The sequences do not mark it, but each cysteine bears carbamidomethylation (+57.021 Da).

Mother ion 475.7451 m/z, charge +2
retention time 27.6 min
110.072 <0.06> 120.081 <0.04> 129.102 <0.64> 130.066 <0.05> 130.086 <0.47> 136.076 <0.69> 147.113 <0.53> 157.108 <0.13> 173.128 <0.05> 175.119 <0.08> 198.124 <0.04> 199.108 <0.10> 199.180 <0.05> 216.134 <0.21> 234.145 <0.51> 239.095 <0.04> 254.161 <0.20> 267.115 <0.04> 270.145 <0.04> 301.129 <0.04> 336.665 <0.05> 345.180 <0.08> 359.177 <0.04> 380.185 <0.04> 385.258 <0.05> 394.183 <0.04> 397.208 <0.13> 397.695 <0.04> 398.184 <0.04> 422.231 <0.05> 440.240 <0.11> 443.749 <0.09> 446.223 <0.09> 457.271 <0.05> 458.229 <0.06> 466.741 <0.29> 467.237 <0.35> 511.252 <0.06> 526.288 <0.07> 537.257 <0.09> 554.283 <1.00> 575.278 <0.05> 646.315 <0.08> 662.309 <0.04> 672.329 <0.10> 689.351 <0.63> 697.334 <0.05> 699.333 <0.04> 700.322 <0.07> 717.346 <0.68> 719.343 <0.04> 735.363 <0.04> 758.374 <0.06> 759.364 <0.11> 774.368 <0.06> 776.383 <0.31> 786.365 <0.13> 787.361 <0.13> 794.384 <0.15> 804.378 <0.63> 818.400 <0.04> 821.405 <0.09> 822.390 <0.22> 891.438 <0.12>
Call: RPWNYSK (high, 99%)
PTMs: none | Formula: C44H63N13O11 | Precursor mass error: -1.4 ppm | Cleavages seen: 6 of 6 | Species: Homo sapiens | Residues whose order the peaks leave open: none
Identified fragments: 129.102 y1-H2O, 130.086 y1-NH3, 136.076 immonium Y, 147.113 y1, 216.134 y2-H2O, 234.145 y2, 254.161 b2, 301.129 internal-WN, 359.177 b5++, 380.185 y3-NH3, 394.183 b6-NH3++, 397.208 y3, 397.695 y6++, 398.184 internal-PWN, 422.231 b3-H2O, 440.240 b3, 466.741 precursor-H2O++, 467.237 precursor-NH3++, 511.252 y4, 526.288 a4, 537.257 b4-NH3, 554.283 b4, 689.351 a5, 697.334 y5, 699.333 b5-H2O, 700.322 b5-NH3, 717.346 b5, 776.383 a6, 786.365 b6-H2O, 794.384 y6, 804.378 b6

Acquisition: Origin (species): Homo sapiens. The enzyme used for digestion was trypsin. The peptide ions were fragmented by HCD.